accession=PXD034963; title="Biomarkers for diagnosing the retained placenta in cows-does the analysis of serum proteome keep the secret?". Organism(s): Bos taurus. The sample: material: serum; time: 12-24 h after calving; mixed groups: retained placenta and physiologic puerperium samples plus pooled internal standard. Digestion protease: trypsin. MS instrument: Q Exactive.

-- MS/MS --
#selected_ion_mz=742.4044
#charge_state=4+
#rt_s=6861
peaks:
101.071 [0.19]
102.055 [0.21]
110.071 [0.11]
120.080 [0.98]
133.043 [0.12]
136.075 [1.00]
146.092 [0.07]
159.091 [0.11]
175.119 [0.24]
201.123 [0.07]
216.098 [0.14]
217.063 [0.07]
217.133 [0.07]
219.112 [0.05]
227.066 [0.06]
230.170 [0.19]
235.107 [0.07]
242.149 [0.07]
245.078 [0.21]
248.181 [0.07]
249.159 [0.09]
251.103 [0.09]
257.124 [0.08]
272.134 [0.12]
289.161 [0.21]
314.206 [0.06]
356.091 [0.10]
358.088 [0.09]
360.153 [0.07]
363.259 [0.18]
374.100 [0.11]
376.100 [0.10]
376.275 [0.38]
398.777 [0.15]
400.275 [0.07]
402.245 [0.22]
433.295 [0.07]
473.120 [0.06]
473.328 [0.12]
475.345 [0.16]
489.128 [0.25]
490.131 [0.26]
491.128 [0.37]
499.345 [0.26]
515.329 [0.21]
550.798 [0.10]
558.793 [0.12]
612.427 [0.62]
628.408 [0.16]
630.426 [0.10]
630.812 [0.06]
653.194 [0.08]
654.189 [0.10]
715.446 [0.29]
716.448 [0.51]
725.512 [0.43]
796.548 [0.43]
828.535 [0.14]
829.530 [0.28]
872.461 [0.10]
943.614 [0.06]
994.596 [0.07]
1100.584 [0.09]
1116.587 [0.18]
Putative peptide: [+229.1629]-GLVLIAFSQYLQQC[+57.0215]PFDEH[+15.9949]VK[+229.1629], probability 0.75
Explained peaks: 376.275 is y1+; 475.345 is y2+; 872.461 is y5+; 1116.587 is y7+; 558.793 is y7++; 400.275 is b2+; 499.345 is b3+; 612.427 is b4+; 725.512 is b5+; 796.548 is b6+; 943.614 is b7+; 216.098 is SQ internal; 219.112 is AF internal; 227.066 is DE-H2O internal; 235.107 is FS internal; 242.149 is LQ internal; 245.078 is DE internal; 257.124 is QQ internal; 360.153 is PFD internal; 101.071 is Q immonium; 102.055 is E immonium; 110.071 is H immonium; 120.080 is F immonium; 133.043 is C(cam) immonium; 136.075 is Y immonium; 230.170 is intact tag